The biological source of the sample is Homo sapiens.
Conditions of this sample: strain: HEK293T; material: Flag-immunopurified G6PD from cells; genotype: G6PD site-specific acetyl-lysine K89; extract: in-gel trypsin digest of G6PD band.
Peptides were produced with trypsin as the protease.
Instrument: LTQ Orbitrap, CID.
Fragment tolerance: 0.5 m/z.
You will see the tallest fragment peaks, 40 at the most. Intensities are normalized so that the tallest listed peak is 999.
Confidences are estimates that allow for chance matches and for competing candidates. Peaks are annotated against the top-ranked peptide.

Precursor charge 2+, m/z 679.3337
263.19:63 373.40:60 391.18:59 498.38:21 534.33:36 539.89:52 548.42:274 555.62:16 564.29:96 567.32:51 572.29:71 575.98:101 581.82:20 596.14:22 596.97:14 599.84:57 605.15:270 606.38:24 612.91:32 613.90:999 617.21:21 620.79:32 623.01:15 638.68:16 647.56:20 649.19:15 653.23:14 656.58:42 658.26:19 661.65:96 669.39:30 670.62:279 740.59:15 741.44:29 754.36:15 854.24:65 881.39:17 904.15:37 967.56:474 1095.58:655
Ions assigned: 263.19: y2 +ML; 391.18: y3 +Q; 572.29: y9^2; 741.44: b6; 854.24: b7 +L; 967.56: b8 +L; 1095.58: b9 +Q; 548.42: b9^2; 613.90: b10^2 +M; 670.62: prec-18^2
Candidates:
1. DVM[Oxidation]QNHLLQML, 0.99
Modified residues: oxidation on M3
Elemental formula: C57H96N16O18S2
Theoretical neutral mass: 1356.6530 Da
Error: -0.1 ppm
Matched intensity: 70%
Protein match: Glucose-6-phosphate 1-dehydrogenase (G6PD, P11413)
Precursor neutral mass: 1356.653 Da